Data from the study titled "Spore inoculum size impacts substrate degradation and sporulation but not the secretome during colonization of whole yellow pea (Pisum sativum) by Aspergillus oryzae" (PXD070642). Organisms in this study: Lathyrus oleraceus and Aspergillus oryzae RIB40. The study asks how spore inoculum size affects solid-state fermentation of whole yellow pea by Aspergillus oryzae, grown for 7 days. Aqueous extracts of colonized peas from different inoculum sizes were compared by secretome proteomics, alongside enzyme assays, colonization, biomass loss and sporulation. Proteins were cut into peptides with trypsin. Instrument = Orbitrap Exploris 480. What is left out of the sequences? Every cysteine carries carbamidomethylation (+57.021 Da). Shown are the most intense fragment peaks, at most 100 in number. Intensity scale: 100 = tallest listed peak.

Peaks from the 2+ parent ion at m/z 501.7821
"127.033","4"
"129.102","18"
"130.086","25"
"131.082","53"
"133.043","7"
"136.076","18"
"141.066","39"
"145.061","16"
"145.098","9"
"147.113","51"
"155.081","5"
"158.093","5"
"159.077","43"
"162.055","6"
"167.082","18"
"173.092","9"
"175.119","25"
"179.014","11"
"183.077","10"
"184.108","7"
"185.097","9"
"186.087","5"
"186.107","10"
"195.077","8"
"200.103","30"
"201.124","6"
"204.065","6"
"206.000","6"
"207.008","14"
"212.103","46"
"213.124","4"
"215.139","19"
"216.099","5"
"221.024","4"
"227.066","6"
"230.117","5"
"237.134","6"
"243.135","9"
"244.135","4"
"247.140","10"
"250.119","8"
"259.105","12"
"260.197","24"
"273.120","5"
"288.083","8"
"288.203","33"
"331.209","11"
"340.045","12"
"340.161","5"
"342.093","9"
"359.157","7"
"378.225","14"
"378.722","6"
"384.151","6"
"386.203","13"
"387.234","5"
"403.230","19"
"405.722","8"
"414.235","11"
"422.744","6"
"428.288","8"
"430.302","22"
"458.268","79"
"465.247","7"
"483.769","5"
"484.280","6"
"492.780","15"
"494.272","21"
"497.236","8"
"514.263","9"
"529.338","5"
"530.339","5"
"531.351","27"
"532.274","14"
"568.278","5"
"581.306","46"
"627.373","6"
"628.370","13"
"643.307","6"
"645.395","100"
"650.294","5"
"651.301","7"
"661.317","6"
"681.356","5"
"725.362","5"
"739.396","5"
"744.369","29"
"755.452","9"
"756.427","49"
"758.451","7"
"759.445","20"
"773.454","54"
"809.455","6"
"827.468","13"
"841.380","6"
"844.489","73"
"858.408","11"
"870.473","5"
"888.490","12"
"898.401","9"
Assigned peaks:
- 147.113: y1 +K
- 260.197: y2 +I
- 430.302: y4 +GL
- 531.351: y5 +T
- 645.395: y6 +N
- 773.454: y7 +Q
- 387.234: y7^2
- 844.489: y8 +A
- 422.744: y8^2
- 159.077: b2 +GT
- 230.117: b3 +A
- 129.102: y1-18
- 130.086: y1-17
- 628.370: y6-17
- 755.452: y7-18
- 756.427: y7-17
- 378.225: y7-18^2
- 378.722: y7-17^2
- 827.468: y8-17
- 414.235: y8-17^2
- 141.066: b2-18
- 212.103: b3-18
- 340.161: b4-18
- 725.362: b8-18
- 131.082: a2
- 492.780: prec-18^2
- 145.098: int. TA-28
- 155.081: int. TA-18
- 173.092: int. TA
- 200.103: int. AQ
- 216.099: int. NT
- 273.120: int. NTG
- 386.203: int. NTGL
Candidate: GTAQNTGLIK
Confidence: 0.99
PTMs: none
Formula: C42H75N13O15
Error: -0.9 ppm
Bond coverage: 7 of 9
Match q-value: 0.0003
Taxon: Aspergillus oryzae
Order not shown by the fragments: G1-T2, G7-L8
Likely also present: SGNYSYGVR (2+, m/z 501.73): b2 145.061, y1 175.119, b3 259.105, y3 331.209, y4 494.272, y5 581.306, y6 744.369, y7 858.408